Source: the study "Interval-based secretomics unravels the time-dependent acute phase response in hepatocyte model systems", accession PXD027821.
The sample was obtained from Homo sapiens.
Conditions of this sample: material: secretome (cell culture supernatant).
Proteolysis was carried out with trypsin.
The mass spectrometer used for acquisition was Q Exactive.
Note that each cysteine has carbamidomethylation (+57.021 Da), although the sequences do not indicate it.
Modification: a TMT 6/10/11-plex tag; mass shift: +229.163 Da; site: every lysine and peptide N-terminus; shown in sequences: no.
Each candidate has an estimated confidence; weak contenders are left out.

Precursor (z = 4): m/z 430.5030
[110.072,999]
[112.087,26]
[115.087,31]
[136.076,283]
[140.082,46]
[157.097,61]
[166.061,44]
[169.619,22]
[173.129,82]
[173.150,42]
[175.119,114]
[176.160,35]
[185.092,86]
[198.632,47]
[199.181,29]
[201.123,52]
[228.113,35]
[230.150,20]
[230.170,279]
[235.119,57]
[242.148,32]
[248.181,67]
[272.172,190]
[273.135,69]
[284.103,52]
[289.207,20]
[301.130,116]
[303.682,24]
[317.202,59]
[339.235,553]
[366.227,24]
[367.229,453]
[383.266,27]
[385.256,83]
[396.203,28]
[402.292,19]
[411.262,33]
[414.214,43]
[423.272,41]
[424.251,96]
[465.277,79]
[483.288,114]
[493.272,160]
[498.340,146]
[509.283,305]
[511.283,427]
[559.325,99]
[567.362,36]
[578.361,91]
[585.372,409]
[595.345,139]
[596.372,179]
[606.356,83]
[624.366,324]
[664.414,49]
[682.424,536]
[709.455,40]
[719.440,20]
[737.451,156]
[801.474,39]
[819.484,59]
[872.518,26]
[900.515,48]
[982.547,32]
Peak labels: [(110.072, "immonium H"), (112.087, "immonium R-NH3"), (136.076, "immonium Y"), (157.097, "internal-PS-CO"), (173.129, "internal-SI-CO"), (175.119, "y1"), (185.092, "internal-PS"), (201.123, "internal-SI"), (230.170, "cleaved tag"), (235.119, "internal-HP"), (272.172, "y2"), (273.135, "internal-YH-CO"), (301.130, "internal-YH"), (303.682, "b4-H2O++"), (339.235, "a1"), (367.229, "b1"), (385.256, "y3"), (411.262, "internal-PSLL"), (414.214, "internal-IYH"), (424.251, "b2"), (493.272, "b3-H2O"), (498.340, "y4"), (511.283, "b3"), (567.362, "y5-H2O"), (585.372, "y5"), (596.372, "a4"), (606.356, "b4-H2O"), (624.366, "b4"), (664.414, "y6-H2O"), (682.424, "y6"), (709.455, "a5"), (719.440, "b5-H2O"), (737.451, "b5"), (801.474, "y7-H2O"), (819.484, "y7"), (872.518, "a6"), (900.515, "b6"), (982.547, "y8")]
Peptide call: HGSIIYHPSLLPR
How sure: fair
Lower-ranked matches: HGSIIYHPSILPR - speculative
These differ only by I and L, which have the same mass.
Precursor neutral mass: 1717.983 Da